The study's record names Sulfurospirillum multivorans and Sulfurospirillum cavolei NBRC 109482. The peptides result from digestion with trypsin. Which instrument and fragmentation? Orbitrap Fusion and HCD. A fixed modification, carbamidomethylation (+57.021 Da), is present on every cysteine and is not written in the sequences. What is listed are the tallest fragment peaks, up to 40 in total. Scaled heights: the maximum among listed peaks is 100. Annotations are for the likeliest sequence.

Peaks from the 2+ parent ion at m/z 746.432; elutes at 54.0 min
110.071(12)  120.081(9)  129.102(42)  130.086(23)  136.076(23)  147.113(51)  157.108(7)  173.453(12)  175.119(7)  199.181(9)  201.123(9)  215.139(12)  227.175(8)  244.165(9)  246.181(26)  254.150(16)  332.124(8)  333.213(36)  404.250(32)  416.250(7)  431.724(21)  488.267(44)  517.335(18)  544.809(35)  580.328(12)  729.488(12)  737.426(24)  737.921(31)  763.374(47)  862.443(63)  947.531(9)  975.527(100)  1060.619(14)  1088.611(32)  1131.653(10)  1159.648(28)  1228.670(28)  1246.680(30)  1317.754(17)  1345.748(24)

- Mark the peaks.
  y1	147.113
y2	246.181
y3	333.213
y4	404.250
y5	517.335
y7	729.488
b7	763.374
b8	862.443
b8^2	431.724
b9	975.527
b9^2	488.267
b10	1088.611
b10^2	544.809
b11	1159.648
b11^2	580.328
b12	1246.680
b13	1345.748
y1-H2O	129.102
y1-NH3	130.086
y13-H2O	1317.754
b12-H2O	1228.670
a9	947.531
a10	1060.619
a11	1131.653
precursor-H2O^2	737.426
precursor-NH3^2	737.921
II-CO internal	199.181
TV internal	201.123
II internal	227.175
imm Y	136.076

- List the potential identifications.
  RYATVGDVIIASVK (99%)

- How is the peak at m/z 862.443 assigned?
  Identity of m/z 862.443: b8 - the first 8 residues (RYATVGDV), charge 1+.

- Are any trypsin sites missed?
  Missed cleavage count: 1; located after R1.

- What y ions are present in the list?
  y1, y2, y3, y4, y5 and y7.